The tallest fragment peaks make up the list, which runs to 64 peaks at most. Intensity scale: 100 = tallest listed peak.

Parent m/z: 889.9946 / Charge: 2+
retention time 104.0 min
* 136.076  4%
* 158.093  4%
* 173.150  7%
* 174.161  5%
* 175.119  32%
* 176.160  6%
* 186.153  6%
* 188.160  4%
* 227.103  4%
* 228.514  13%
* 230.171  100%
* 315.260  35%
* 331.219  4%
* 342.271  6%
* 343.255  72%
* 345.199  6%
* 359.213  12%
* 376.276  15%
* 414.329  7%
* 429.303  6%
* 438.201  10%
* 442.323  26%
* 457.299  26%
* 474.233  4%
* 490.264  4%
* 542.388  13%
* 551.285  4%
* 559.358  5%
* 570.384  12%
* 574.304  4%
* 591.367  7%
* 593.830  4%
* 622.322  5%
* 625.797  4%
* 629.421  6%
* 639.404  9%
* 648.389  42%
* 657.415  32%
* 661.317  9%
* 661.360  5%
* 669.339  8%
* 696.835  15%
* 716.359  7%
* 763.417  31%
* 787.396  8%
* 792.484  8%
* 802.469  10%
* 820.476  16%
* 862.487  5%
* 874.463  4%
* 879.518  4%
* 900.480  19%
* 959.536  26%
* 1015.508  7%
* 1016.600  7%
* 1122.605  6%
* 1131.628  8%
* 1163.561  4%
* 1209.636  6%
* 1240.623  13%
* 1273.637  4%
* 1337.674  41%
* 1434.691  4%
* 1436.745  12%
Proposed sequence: (tmt)-IVPPQDLAPETVDR
Confidence in the match: very high, 99%
Chemical formula: C76[13C]4H132N19[15N]O25
Monoisotopic mass: 1777.9777 Da
Backbone bonds with an ion: 9 of 13
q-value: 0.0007
Protein: Multifunctional protein URA2 (URA2, P07259)
Species: Saccharomyces cerevisiae
Order taken from the database: P4-Q5, P9-E10, T11-D13
Fragment assignments:
* 136.076  4% (?)
* 158.093  4% (y1-NH3)
* 173.150  7% (?)
* 174.161  5% (?)
* 175.119  32% (y1)
* 176.160  6% (?)
* 186.153  6% (?)
* 188.160  4% (?)
* 227.103  4% (?)
* 228.514  13% (?)
* 230.171  100% (tag ion)
* 315.260  35% (a1)
* 331.219  4% (?)
* 342.271  6% (?)
* 343.255  72% (b1)
* 345.199  6% (?)
* 359.213  12% (?)
* 376.276  15% (?)
* 414.329  7% (a2)
* 429.303  6% (?)
* 438.201  10% (int(PPQD))
* 442.323  26% (b2)
* 457.299  26% (?)
* 474.233  4% (?)
* 490.264  4% (y4)
* 542.388  13% (?)
* 551.285  4% (int(PPQDL))
* 559.358  5% (?)
* 570.384  12% (?)
* 574.304  4% (?)
* 591.367  7% (?)
* 593.830  4% (?)
* 622.322  5% (int(PPQDLA))
* 625.797  4% (?)
* 629.421  6% (?)
* 639.404  9% (?)
* 648.389  42% (?)
* 657.415  32% (?)
* 661.317  9% (?)
* 661.360  5% (?)
* 669.339  8% (y12++)
* 696.835  15% (?)
* 716.359  7% (y6)
* 763.417  31% (?)
* 787.396  8% (y7)
* 792.484  8% (?)
* 802.469  10% (?)
* 820.476  16% (?)
* 862.487  5% (b6-NH3)
* 874.463  4% (?)
* 879.518  4% (b6)
* 900.480  19% (y8)
* 959.536  26% (?)
* 1015.508  7% (y9)
* 1016.600  7% (?)
* 1122.605  6% (?)
* 1131.628  8% (?)
* 1163.561  4% (?)
* 1209.636  6% (?)
* 1240.623  13% (y11)
* 1273.637  4% (?)
* 1337.674  41% (y12)
* 1434.691  4% (?)
* 1436.745  12% (y13)

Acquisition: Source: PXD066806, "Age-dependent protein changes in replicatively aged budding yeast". Sample source (organism): Saccharomyces cerevisiae. Recorded for this sample: strain: BY4743 (diploid); material: isolated nuclei. Protein digestion was performed with trypsin. Which instrument? Q Exactive.